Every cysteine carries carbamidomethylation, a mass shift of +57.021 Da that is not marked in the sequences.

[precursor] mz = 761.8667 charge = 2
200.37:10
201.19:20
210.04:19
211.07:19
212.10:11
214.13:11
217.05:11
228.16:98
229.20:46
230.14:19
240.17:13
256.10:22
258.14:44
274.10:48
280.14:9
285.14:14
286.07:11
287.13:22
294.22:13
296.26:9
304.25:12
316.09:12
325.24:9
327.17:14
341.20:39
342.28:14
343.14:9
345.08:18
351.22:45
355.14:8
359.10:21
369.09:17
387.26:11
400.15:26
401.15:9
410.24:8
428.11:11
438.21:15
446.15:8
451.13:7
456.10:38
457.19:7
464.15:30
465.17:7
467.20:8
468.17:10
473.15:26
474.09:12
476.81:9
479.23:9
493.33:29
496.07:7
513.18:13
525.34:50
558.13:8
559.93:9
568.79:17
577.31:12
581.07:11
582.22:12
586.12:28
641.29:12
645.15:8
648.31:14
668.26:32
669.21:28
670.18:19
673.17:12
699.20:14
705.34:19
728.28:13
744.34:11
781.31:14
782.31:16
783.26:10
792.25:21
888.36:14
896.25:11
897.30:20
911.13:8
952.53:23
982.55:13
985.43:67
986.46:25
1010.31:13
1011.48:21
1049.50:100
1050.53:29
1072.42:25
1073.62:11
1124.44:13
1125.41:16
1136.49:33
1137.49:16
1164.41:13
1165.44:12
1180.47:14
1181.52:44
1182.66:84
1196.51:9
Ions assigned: 217.05 [b2], 256.10 [b3-H2O], 274.10 [b3], 294.22 [y2], 351.22 [y3], 359.10 [a4], 369.09 [b4-H2O], 387.26 [b4], 456.10 [b5-H2O], 457.19 [b5-H2O iso1], 464.15 [y4], 465.17 [y4 iso1], 476.81 [y9²⁺], 525.34 [y10²⁺], 568.79 [y11²⁺], 577.31 [y5], 648.31 [y6], 705.34 [y7], 792.25 [y8], 952.53 [y9], 1049.50 [y10], 1050.53 [y10 iso1], 1136.49 [y11], 1137.49 [y11 iso1]
Ranked matches:
- ESGLSPCSGAIIGM[+15.9949]K	high, 99%
PTMs: oxidation on M14; Chemical formula: C62H107N17O23S2; Theoretical neutral mass: 1521.7167 Da; Error: +1.4 ppm; Explained intensity: 31%; Precursor neutral mass: 1521.719 Da; Order not shown by the fragments: E1-S2, M14-K15

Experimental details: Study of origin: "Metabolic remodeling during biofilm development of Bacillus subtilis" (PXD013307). Taxon: Bacillus subtilis subsp. subtilis NCIB 3610 = ATCC 6051 = DSM 10. Protease used: trypsin. The technique used to fragment the peptides was HCD. Fragment tolerance: 0.5 m/z.